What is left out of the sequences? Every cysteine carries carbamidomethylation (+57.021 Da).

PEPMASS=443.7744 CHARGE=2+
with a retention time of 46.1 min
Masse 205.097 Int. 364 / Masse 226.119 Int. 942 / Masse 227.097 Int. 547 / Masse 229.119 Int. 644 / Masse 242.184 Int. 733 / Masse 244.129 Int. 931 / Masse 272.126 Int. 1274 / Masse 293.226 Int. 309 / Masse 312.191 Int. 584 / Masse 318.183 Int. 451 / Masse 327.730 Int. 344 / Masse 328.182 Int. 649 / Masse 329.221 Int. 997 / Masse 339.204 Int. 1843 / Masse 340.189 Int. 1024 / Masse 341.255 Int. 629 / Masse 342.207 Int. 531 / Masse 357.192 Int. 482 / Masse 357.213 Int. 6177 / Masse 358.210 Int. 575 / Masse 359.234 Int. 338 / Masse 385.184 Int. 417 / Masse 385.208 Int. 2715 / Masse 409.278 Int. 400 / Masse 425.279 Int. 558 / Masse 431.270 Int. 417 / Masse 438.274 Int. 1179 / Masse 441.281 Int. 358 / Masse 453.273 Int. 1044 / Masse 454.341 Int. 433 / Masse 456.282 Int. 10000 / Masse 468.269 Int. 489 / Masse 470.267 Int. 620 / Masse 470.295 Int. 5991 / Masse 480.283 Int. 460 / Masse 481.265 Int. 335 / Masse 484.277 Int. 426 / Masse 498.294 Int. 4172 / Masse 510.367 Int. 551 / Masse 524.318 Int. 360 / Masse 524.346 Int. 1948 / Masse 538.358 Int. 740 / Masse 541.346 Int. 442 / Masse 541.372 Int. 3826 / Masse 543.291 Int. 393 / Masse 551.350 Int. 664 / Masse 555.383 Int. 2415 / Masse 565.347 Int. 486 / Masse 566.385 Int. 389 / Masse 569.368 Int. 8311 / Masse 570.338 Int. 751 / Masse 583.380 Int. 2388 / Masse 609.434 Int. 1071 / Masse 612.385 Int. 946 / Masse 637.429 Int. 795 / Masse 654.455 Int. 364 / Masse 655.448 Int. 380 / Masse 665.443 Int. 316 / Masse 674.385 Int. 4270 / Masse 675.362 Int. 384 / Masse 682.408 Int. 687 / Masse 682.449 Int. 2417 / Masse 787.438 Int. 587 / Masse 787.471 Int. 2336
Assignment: VLKDILW
How sure: confident, 99%
Not ruled out: none
Chemical formula: C44H71N9O10
Calculated monoisotopic mass: 885.5324 Da
Mass error: +2.1 ppm
Share of listed intensity explained: 53%
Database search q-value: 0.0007
Measured neutral mass: 885.534 Da
Termini: one end was not made by the enzyme
Assigned peaks: {"y1": 205.097, "y2": 318.183, "b3": 341.255, "internal-LKD": 357.213, "b4-H2O": 438.274, "b4": 456.282, "internal-LKDI": 470.295, "a5": 541.372, "b5-H2O": 551.350, "b5": 569.368, "a6": 654.455, "y5": 674.385, "b6": 682.449, "y6": 787.471}

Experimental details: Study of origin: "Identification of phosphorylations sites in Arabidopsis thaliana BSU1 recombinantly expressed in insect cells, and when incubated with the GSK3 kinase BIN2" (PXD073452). The specimen is from Arabidopsis thaliana. Digestion protease: chymotrypsin.